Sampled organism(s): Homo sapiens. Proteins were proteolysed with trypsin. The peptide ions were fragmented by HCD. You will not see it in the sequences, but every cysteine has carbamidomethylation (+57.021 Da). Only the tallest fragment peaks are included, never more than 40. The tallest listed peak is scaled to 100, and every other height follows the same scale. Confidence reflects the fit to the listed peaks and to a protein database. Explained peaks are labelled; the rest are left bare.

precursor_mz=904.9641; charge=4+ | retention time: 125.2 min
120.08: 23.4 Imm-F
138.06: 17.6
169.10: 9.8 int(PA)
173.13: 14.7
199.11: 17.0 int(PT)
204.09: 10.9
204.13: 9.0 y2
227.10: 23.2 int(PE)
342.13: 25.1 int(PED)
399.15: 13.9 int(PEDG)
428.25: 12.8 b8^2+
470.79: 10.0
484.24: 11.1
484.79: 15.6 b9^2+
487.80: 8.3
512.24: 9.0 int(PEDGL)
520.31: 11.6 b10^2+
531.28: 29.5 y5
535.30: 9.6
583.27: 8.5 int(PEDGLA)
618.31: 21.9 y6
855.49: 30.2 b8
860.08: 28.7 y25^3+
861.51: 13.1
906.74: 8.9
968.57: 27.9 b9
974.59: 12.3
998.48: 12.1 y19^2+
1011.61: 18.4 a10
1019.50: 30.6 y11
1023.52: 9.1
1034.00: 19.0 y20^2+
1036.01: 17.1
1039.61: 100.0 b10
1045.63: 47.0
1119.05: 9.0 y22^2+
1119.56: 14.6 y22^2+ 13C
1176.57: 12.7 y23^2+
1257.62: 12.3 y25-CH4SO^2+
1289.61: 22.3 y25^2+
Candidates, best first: {"FGINRPAVLAPEDGLAMSLHFM[Oxidation]TLGGSSLSPTEGK": "tentative, 55%", "FGINRPAVLAPEDGLAM[Oxidation]SLHFMTLGGSSLSPTEGK": "doubtful, 30%"}
Localization is not certain.
Observed mass: 3615.827 Da